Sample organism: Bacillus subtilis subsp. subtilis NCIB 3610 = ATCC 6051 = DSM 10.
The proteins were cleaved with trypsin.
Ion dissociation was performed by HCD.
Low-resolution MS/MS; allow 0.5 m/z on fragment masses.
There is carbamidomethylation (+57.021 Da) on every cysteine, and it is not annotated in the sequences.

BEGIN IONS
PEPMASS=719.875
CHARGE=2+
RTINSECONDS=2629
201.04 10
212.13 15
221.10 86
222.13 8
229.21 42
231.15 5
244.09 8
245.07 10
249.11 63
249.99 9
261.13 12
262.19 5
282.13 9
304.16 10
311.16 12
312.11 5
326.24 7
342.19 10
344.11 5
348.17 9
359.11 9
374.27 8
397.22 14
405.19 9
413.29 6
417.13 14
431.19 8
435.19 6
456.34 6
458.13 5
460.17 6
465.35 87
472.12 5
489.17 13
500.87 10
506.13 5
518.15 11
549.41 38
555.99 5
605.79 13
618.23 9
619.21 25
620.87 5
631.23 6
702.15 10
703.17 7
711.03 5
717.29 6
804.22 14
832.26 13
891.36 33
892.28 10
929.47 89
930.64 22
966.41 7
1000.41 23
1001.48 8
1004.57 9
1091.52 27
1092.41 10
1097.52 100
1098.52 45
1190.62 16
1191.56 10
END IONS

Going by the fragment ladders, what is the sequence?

In neutral form, the 2+ precursor at m/z 719.875 has a mass of 1437.735 Da.

The y series is read from the C-terminus and starts from water plus a proton (19.018):
y2 261.13: +242.11 = a gap, perhaps E + L/I, or K/Q + N
y3 374.27: +113.14 = L/I
y4 489.17: +114.90 = D
y5 618.23: +129.06 = E
y6 717.29: +99.06 = V
y8 891.36: +174.07 = perhaps S + S
y9 1004.57: +113.21 = L/I
y10 1091.52: +86.95 = S
y11 1190.62: +99.10 = V
From the final y ion to the full peptide (MH+): 248.12 = a gap, perhaps F + T, or M(+15.99) + T

b-ion ladder, read starting at the N-terminus, from a single proton (1.007):
b2 249.11: +248.10 = a gap, perhaps F + T, or M(+15.99) + T
b3 348.17: +99.06 = V
b4 435.19: +87.02 = S

What the steps support is {248.10}VSL{174.07}VEDL{242.11}; they leave the rest open. Read L as L or I.

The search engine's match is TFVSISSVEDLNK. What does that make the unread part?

The gap of 248.10 is TF, calculated 248.116.
The gap of 174.07 is SS, calculated 174.064.
The gap of 242.11 is NK, calculated 242.138.
Whole peptide: calculated 1437.735 Da, measured 1437.735.

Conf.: confident
Peaks accounted for: a2+ = 221.10 | b2-H2O+ = 231.15 | y2-NH3+ = 244.09 | b2+ = 249.11 | y2+ = 261.13 | b3+ = 348.17 | y6++ = 359.11 | y3+ = 374.27 | b4-H2O+ = 417.13 | b4+ = 435.19 | y4-NH3+ = 472.12 | y4+ = 489.17 | y5+ = 618.23 | parent-H2O++ = 711.03 | y6+ = 717.29 | y8+ = 891.36 | y8+ isotope = 892.28 | y9+ = 1004.57 | y10+ = 1091.52 | y10+ isotope = 1092.41 | y11+ = 1190.62 | y11+ isotope = 1191.56